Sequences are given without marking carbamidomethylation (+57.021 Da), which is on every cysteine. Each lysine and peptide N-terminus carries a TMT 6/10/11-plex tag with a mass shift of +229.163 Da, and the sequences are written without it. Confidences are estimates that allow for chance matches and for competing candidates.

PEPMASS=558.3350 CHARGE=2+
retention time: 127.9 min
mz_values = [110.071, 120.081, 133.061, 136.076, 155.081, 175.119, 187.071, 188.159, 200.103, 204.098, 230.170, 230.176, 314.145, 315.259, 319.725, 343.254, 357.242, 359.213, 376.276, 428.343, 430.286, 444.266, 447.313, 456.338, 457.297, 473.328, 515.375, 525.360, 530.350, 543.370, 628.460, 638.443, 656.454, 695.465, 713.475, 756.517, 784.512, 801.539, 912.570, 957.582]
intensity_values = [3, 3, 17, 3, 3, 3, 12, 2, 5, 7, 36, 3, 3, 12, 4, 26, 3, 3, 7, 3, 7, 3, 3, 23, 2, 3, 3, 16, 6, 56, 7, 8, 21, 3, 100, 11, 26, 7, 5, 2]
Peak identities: 133.061 -> y1; 204.098 -> y2; 343.254 -> b1; 456.338 -> b2; 543.370 -> b3; 656.454 -> b4; 713.475 -> b5; 784.512 -> b6; 912.570 -> b7; 187.071 -> y2-NH3; 314.145 -> y3-H2O; 525.360 -> b3-H2O; 638.443 -> b4-H2O; 695.465 -> b5-H2O; 315.259 -> a1; 428.343 -> a2; 515.375 -> a3; 628.460 -> a4; 756.517 -> a6; 200.103 -> internal-AQ; 230.170 -> whole tag
Shortlist:
- LLSLGAQAN: near certain, 99%
Modified residues: only the fixed ones
Share of listed intensity explained: 85%
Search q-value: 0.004
Observed mass: 1114.655 Da
Stretches of unproven order: none

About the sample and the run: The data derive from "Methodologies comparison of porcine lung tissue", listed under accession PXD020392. This sample is of Sus scrofa domesticus origin. Conditions of this sample: material: lung tissue; tmt mix: control and hydrogen sulfide inhalation lung samples; fraction: fraction 4. The peptides result from digestion with trypsin. How were the spectra acquired? On Orbitrap Fusion Lumos, using HCD.